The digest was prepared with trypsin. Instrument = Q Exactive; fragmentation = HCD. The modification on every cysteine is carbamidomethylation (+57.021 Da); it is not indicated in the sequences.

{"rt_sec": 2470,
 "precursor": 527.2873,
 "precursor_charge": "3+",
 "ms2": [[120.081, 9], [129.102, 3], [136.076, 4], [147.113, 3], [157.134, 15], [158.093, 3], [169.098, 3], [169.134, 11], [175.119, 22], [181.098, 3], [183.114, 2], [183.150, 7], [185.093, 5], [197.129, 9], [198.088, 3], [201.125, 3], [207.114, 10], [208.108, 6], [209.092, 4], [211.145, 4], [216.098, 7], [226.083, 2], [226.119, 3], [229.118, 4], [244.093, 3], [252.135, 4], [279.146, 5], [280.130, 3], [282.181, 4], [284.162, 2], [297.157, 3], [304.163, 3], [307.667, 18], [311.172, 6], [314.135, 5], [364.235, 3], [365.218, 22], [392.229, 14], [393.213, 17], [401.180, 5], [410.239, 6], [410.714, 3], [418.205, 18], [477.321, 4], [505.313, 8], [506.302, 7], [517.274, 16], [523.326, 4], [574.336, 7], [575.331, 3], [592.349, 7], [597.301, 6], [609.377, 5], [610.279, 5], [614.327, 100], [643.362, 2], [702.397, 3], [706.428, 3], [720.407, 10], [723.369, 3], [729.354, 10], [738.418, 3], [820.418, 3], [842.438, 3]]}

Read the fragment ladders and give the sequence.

The precursor ion (m/z 527.2873, charge 3+) has a neutral mass of 1578.840 Da.

y series, reading in from the C-terminus, initial value water plus a proton (19.018):
y1 175.119: +156.101 = R
y2 304.163: +129.044 = E
y3 418.205: +114.042 = N
y4 517.274: +99.069 = V
y5 614.327: +97.053 = P
y6 729.354: +115.027 = D
y7 842.438: +113.084 = L/I
Last y ion to whole peptide (MH+): 737.41 = an open gap

The b series goes from the N-terminus, and its starting value is a proton (1.007):
b2 226.119: +225.112 = a gap, perhaps P + Q
b3 297.157: +71.038 = A
b4 410.239: +113.082 = L/I
b5 523.326: +113.087 = L/I
b7 738.418: +215.092 = a gap, perhaps N + T, or Q + S

The steps fix [225.112 Da]ALL[215.092 Da]LDPVNER, where a mass stands for residues that they leave open. L stands for leucine or isoleucine, which have the same mass.

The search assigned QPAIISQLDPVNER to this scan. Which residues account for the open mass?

Gap 225.112 -> QP (225.111)
Gap 215.092 -> SQ (215.091)
Whole peptide: calculated 1578.837 Da, measured 1578.840.

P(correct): 0.99
Assignments: y1-NH3 (158.093); int. PA (169.098); int. PV-CO (169.134); y1 (175.119); int. IS-H2O (183.114); int. PV (197.129); int. SQ-H2O (198.088); int. IS (201.125); b2-H2O (208.108); b2-NH3 (209.092); int. SQ (216.098); int. NE-H2O (226.083); b2 (226.119); int. LD (229.118); int. NE (244.093); b3-H2O (279.146); b3-NH3 (280.130); int. PAI (282.181); b3 (297.157); y2 (304.163); y5^2 (307.667); int. PVN (311.172); b4-H2O (392.229); b4-NH3 (393.213); y3-NH3 (401.180); b4 (410.239); y3 (418.205); b5-H2O (505.313); b5-NH3 (506.302); y4 (517.274); b5 (523.326); b6-H2O (592.349); y5-NH3 (597.301); y5 (614.327); b7-H2O (720.407); y6 (729.354); b7 (738.418); y7 (842.438)